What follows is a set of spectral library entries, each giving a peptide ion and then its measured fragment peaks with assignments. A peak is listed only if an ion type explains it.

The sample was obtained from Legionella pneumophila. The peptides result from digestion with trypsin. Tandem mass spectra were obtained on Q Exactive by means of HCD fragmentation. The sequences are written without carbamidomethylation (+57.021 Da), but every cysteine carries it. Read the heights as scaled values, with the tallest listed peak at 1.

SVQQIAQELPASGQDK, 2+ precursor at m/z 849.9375
Mz:101.0714; i:0.17; ann:imm Q
Mz:129.1024; i:0.04; ann:y(1)-H2O
Mz:147.1128; i:0.04; ann:y(1)
Mz:159.1128; i:0.17; ann:a(2)
Mz:187.1077; i:0.16; ann:b(2)
Mz:200.1029; i:0.03; ann:AQ internal
Mz:214.1550; i:0.04; ann:QI-CO internal
Mz:228.1343; i:0.03; ann:VQ internal
Mz:242.1498; i:0.04; ann:QI internal
Mz:257.1243; i:0.38; ann:QQ internal
Mz:262.1396; i:0.05; ann:y(2)
Mz:297.1555; i:0.03; ann:b(3)-H2O
Mz:313.1869; i:0.04; ann:QIA internal
Mz:315.1661; i:0.23; ann:b(3)
Mz:353.1818; i:0.11; ann:QEL-H2O internal
Mz:370.2083; i:0.07; ann:QQI internal
Mz:371.1924; i:0.03; ann:QEL internal
Mz:425.2133; i:0.04; ann:b(4)-H2O
Mz:426.1981; i:0.04; ann:b(4)-NH3
Mz:441.2096; i:0.04; ann:PASGQ internal
Mz:441.2457; i:0.03; ann:QQIA internal
Mz:443.2249; i:0.29; ann:b(4)
Mz:447.2197; i:0.12; ann:y(4)
Mz:528.3140; i:0.05; ann:a(5)
Mz:534.2518; i:0.18; ann:y(5)
Mz:538.2988; i:0.07; ann:b(5)-H2O
Mz:539.2823; i:0.04; ann:b(5)-NH3
Mz:556.2366; i:0.09; ann:PASGQD internal
Mz:556.3088; i:0.15; ann:b(5)
Mz:605.2889; i:0.05; ann:y(6)
Mz:609.3358; i:0.03; ann:b(6)-H2O
Mz:627.3459; i:0.04; ann:b(6)
Mz:684.3291; i:0.05; ann:y(7)-H2O
Mz:702.3419; i:1.00; ann:y(7)
Mz:747.8811; i:0.08; ann:y(14)-H2O^2
Mz:815.4260; i:0.27; ann:y(8)
Mz:884.4480; i:0.05; ann:b(8)
Mz:926.4604; i:0.04; ann:y(9)-H2O
Mz:944.4685; i:0.18; ann:y(9)
Mz:1055.5011; i:0.12; ann:y(10)-NH3
Mz:1072.5269; i:0.15; ann:y(10)
Mz:1143.5643; i:0.56; ann:y(11)
Mz:1256.6482; i:0.16; ann:y(12)
Mz:1367.6816; i:0.03; ann:y(13)-NH3
Mz:1384.7072; i:0.05; ann:y(13)
Estimated confidence: 99%

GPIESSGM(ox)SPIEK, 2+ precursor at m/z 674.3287
Mz:127.0870; i:0.45; ann:a(2)
Mz:129.1027; i:0.03; ann:y(1)-H2O
Mz:130.0867; i:0.04; ann:y(1)-NH3
Mz:147.1131; i:0.10; ann:y(1)
Mz:155.0818; i:1.00; ann:b(2)
Mz:183.1496; i:0.16; ann:PI-CO internal
Mz:211.1446; i:0.07; ann:PI internal
Mz:215.1393; i:0.03; ann:IE-CO internal
Mz:240.1711; i:0.27; ann:a(3)
Mz:243.1344; i:0.03; ann:IE internal
Mz:250.1555; i:0.08; ann:b(3)-H2O
Mz:258.1451; i:0.06; ann:y(2)-H2O
Mz:268.1660; i:0.26; ann:b(3)
Mz:276.1560; i:0.08; ann:y(2)
Mz:340.1873; i:0.09; ann:PIE internal
Mz:369.2138; i:0.11; ann:a(4)
Mz:379.1980; i:0.04; ann:b(4)-H2O
Mz:389.2397; i:0.02; ann:y(3)
Mz:397.2088; i:0.14; ann:b(4)
Mz:427.2193; i:0.04; ann:PIES internal
Mz:456.2466; i:0.04; ann:a(5)
Mz:468.2823; i:0.02; ann:y(4)-H2O
Mz:484.2402; i:0.03; ann:b(5)
Mz:486.2934; i:0.23; ann:y(4)
Mz:553.2622; i:0.02; ann:b(6)-H2O
Mz:555.3143; i:0.02; ann:y(5)-H2O
Mz:573.3257; i:0.11; ann:y(5)
Mz:642.3293; i:0.02; ann:precursor-CH4SO^2
Mz:645.8169; i:0.02; ann:y(12)^2
Mz:713.3839; i:0.06; ann:y(7)-CH4SO
Mz:720.3622; i:0.03; ann:y(6)
Mz:777.3829; i:0.18; ann:y(7)
Mz:800.4169; i:0.10; ann:y(8)-CH4SO
Mz:864.4150; i:0.23; ann:y(8)
Mz:887.4481; i:0.20; ann:y(9)-CH4SO
Mz:933.4340; i:0.03; ann:y(9)-H2O
Mz:951.4473; i:0.53; ann:y(9)
Mz:1016.4915; i:0.17; ann:y(10)-CH4SO
Mz:1062.4796; i:0.12; ann:y(10)-H2O
Mz:1080.4904; i:0.50; ann:y(10)
Mz:1129.5750; i:0.04; ann:y(11)-CH4SO
Mz:1193.5746; i:0.13; ann:y(11)
Estimated confidence: 99%

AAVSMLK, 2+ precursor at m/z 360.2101
Mz:104.0535; i:0.15; ann:imm M
Mz:115.0870; i:1.00; ann:a(2)
Mz:129.1025; i:0.63; ann:y(1)-H2O
Mz:130.0866; i:0.20; ann:y(1)-NH3
Mz:143.0817; i:0.68; ann:b(2)
Mz:143.1181; i:0.16; ann:AV-CO internal
Mz:147.1130; i:0.47; ann:y(1)
Mz:171.1130; i:0.06; ann:AV internal
Mz:187.1080; i:0.06; ann:VS internal
Mz:191.0851; i:0.10; ann:SM-CO internal
Mz:219.0800; i:0.15; ann:SM internal
Mz:242.1501; i:0.08; ann:b(3)
Mz:242.1865; i:0.05; ann:y(2)-H2O
Mz:258.1451; i:0.08; ann:AVS internal
Mz:260.1971; i:0.35; ann:y(2)
Mz:300.1379; i:0.29; ann:VSM-H2O internal
Mz:318.1485; i:0.17; ann:VSM internal
Mz:351.2031; i:0.17; ann:precursor-H2O^2
Mz:391.2377; i:0.16; ann:y(3)
Mz:431.2330; i:0.05; ann:VSML internal
Mz:478.2701; i:0.76; ann:y(4)
Mz:559.3286; i:0.05; ann:y(5)-H2O
Mz:577.3387; i:0.81; ann:y(5)
Mz:648.3755; i:0.33; ann:y(6)
Estimated confidence: 99%

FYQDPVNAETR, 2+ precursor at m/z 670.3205
Mz:101.0716; i:0.15; ann:imm Q
Mz:120.0813; i:0.25; ann:imm F
Mz:136.0761; i:0.33; ann:imm Y
Mz:175.1194; i:0.06; ann:y(1)
Mz:216.0983; i:0.03; ann:QD-CO internal
Mz:244.0933; i:0.15; ann:QD internal
Mz:276.1671; i:0.10; ann:y(2)
Mz:283.1447; i:0.57; ann:a(2)
Mz:292.1296; i:0.06; ann:YQ internal
Mz:311.1395; i:0.14; ann:b(2)
Mz:311.1717; i:0.02; ann:PVN internal
Mz:393.7096; i:0.05; ann:y(7)^2
Mz:405.2104; i:0.03; ann:y(3)
Mz:407.1568; i:0.07; ann:YQD internal
Mz:439.1988; i:0.04; ann:b(3)
Mz:476.2476; i:0.05; ann:y(4)
Mz:506.2477; i:0.06; ann:y(9)-H2O^2
Mz:554.2255; i:0.05; ann:b(4)
Mz:590.2908; i:0.10; ann:y(5)
Mz:689.3593; i:0.04; ann:y(6)
Mz:769.3853; i:0.03; ann:y(7)-NH3
Mz:786.4124; i:1.00; ann:y(7)
Mz:883.4285; i:0.02; ann:y(8)-H2O
Mz:901.4398; i:0.31; ann:y(8)
Mz:1011.4870; i:0.02; ann:y(9)-H2O
Mz:1012.4714; i:0.10; ann:y(9)-NH3
Mz:1029.4987; i:0.22; ann:y(9)
Mz:1192.5610; i:0.02; ann:y(10)
Estimated confidence: 99%